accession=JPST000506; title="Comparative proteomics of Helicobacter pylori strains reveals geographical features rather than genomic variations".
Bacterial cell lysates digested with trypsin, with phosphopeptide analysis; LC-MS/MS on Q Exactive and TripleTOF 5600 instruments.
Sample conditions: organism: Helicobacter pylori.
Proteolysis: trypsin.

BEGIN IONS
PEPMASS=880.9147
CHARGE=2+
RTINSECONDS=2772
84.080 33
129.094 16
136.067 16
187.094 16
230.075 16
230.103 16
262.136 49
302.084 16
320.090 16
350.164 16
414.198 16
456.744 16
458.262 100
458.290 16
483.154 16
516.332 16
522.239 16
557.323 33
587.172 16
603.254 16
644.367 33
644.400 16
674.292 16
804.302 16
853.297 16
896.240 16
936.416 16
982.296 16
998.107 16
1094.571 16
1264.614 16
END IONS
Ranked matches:
#1 SVYM[Oxidation]GDSDFVSVPVDK (90%)
Molecular formula: C77H117N17O28S
Calculated mass: 1759.7975 Da
Bonds covered: 5 of 15
Precursor neutral mass: 1759.815 Da
Peak assignments:
mz,ion
84.080,immonium K-NH3
262.136,y2
320.090,int. M[Oxidation]GD
458.262,y4
483.154,int. YM[Oxidation]GD
557.323,y5
644.367,y6
853.297,b8-H2O
1264.614,y12